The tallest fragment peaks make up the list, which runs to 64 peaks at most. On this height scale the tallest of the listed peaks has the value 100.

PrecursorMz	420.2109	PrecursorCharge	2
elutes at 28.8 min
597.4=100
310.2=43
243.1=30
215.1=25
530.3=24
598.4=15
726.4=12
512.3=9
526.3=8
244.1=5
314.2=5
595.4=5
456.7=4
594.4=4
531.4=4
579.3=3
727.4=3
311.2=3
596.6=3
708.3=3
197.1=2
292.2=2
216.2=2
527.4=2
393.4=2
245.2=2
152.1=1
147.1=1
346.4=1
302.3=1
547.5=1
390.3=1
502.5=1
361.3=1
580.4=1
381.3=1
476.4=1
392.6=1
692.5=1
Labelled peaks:
ion	m/z
y(2)	310.2
y(4)	526.3
y(5)	597.4
y(6)	726.4
b(2)	243.1
b(3)	314.2
b(5)	530.3
y(2)-18	292.2
y(5)-18	579.3
y(6)-18	708.3
b(5)-18	512.3
a(2)	215.1
y(4) iso1	527.4
b(5) iso1	531.4
y(5) iso1	598.4
y(6) iso1	727.4
Interpretation: LEATDYK
Est. probability: 0.99
Modifications: none
Mass error: -0.0 ppm
Share of listed intensity explained: 86%
Backbone bonds with an ion: 4 of 6
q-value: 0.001
Source protein: Uncharacterized protein (mhp537, Q600B9)
Measured neutral mass: 838.407 Da
Order not shown by the fragments: T4-D5, Y6-K7

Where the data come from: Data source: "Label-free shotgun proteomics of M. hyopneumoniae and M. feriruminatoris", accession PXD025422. Organisms in this study: Mesomycoplasma hyopneumoniae 232 and Mycoplasma feriruminatoris. Proteins were proteolysed with trypsin. Spectra from LTQ Orbitrap Velos, fragmentation method CID. Fragments were measured at unit resolution, so match them within 0.5 m/z.